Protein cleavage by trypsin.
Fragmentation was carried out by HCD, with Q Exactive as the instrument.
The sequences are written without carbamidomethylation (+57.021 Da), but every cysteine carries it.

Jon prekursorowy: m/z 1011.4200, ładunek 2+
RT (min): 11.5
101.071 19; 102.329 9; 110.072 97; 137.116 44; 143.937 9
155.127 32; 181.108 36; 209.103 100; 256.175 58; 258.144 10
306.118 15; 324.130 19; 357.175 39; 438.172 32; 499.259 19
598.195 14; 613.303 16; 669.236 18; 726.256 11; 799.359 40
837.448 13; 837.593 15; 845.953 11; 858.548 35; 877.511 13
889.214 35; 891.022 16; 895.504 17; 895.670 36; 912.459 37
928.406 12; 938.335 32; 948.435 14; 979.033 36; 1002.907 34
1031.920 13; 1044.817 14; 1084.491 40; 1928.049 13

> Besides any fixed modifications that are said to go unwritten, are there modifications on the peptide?
Yes (a heavy SILAC label on K20).

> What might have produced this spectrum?
HADNCAGPDGVEGENGGETK[+8.0142] (firm)

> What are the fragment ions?
155.127  y1
256.175  y2
499.259  y5
613.303  y6
799.359  y8
928.406  y9
1084.491  y11
209.103  b2
324.130  b3
438.172  b4
598.195  b5
669.236  b6
726.256  b7
938.335  b9
137.116  y1-H2O
306.118  b3-H2O
181.108  a2
1002.907  p-NH3^2+
110.072  immonium H

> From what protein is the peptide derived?
Transcriptional repressor CTCF (CTCF, P49711), residues 573 to 592.

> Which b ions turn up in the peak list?
b2, b3, b4, b5, b6, b7 and b9.

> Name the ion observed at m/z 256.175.
At m/z 256.175: y2, corresponding to the last 2 residues (TK), charge 1+.